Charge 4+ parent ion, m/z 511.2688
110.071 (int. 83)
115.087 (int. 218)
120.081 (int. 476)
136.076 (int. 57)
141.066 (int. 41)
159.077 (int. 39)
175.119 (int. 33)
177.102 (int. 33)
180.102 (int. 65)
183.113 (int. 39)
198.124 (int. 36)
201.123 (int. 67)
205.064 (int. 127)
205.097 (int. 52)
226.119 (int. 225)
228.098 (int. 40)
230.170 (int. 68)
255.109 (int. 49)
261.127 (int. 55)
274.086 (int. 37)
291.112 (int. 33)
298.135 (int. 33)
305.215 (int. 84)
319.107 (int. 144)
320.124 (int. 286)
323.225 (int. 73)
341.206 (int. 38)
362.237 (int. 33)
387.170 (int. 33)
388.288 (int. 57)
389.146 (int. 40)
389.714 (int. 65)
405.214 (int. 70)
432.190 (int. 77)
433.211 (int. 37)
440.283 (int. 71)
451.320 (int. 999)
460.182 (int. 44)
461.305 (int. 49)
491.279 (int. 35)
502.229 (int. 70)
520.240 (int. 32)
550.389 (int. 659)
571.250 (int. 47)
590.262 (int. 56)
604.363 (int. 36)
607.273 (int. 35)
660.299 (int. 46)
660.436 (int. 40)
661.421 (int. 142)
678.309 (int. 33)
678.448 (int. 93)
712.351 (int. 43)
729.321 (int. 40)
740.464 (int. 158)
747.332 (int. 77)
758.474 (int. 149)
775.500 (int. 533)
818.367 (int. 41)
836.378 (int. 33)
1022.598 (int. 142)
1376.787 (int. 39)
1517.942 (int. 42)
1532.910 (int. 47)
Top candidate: FGDLSSASAIM[Oxidation]GNPQVK[TMTpro]
Conf.: 99%
Formula: C82[13C]7H145N21[15N]2O29S | Monoisotopic mass: 2041.0475 Da | Error: -0.7 ppm | Bonds covered: 11 of 16 | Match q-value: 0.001 | Organism: Rattus norvegicus | Observed mass: 2041.046 Da | Residues the ladder does not order: F1-G2, S8-A9, I10-N13
Identified fragments:
110.071 (int. 83) "unassigned"
115.087 (int. 218) "unassigned"
120.081 (int. 476) "imm. F"
136.076 (int. 57) "unassigned"
141.066 (int. 41) "internal-SA-18"
159.077 (int. 39) "internal-SA"
175.119 (int. 33) "unassigned"
177.102 (int. 33) "a2"
180.102 (int. 65) "unassigned"
183.113 (int. 39) "internal-LS-18"
198.124 (int. 36) "internal-PQ-28"
201.123 (int. 67) "internal-LS"
205.064 (int. 127) "internal-M[Oxidation]G"
205.097 (int. 52) "b2"
226.119 (int. 225) "internal-PQ"
228.098 (int. 40) "unassigned"
230.170 (int. 68) "unassigned"
255.109 (int. 49) "unassigned"
261.127 (int. 55) "internal-IM[Oxidation]"
274.086 (int. 37) "unassigned"
291.112 (int. 33) "unassigned"
298.135 (int. 33) "unassigned"
305.215 (int. 84) "whole tag"
319.107 (int. 144) "internal-M[Oxidation]GN"
320.124 (int. 286) "b3"
323.225 (int. 73) "unassigned"
341.206 (int. 38) "unassigned"
362.237 (int. 33) "unassigned"
387.170 (int. 33) "unassigned"
388.288 (int. 57) "unassigned"
389.146 (int. 40) "unassigned"
389.714 (int. 65) "unassigned"
405.214 (int. 70) "a4"
432.190 (int. 77) "internal-IM[Oxidation]GN"
433.211 (int. 37) "b4"
440.283 (int. 71) "unassigned"
451.320 (int. 999) "y1"
460.182 (int. 44) "unassigned"
461.305 (int. 49) "unassigned"
491.279 (int. 35) "unassigned"
502.229 (int. 70) "b5-18"
520.240 (int. 32) "b5"
550.389 (int. 659) "y2"
571.250 (int. 47) "unassigned"
590.262 (int. 56) "unassigned"
604.363 (int. 36) "unassigned"
607.273 (int. 35) "b6"
660.299 (int. 46) "b7-18"
660.436 (int. 40) "y3-18"
661.421 (int. 142) "y3-17"
678.309 (int. 33) "b7"
678.448 (int. 93) "y3"
712.351 (int. 43) "unassigned"
729.321 (int. 40) "unassigned"
740.464 (int. 158) "unassigned"
747.332 (int. 77) "b8-18"
758.474 (int. 149) "y4-17"
775.500 (int. 533) "y4"
818.367 (int. 41) "b9-18"
836.378 (int. 33) "b9"
1022.598 (int. 142) "unassigned"
1376.787 (int. 39) "unassigned"
1517.942 (int. 42) "unassigned"
1532.910 (int. 47) "unassigned"

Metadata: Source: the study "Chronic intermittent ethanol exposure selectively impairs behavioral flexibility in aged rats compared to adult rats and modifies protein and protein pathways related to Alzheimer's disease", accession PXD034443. The sample derives from Rattus norvegicus. The sample: material: hippocampus; time: young adult (8 weeks old at start); tmt mix: ethanol gavage and water gavage rats; fraction: 4. Peptides were produced with trypsin as the protease. Spectra were acquired on Q Exactive HF.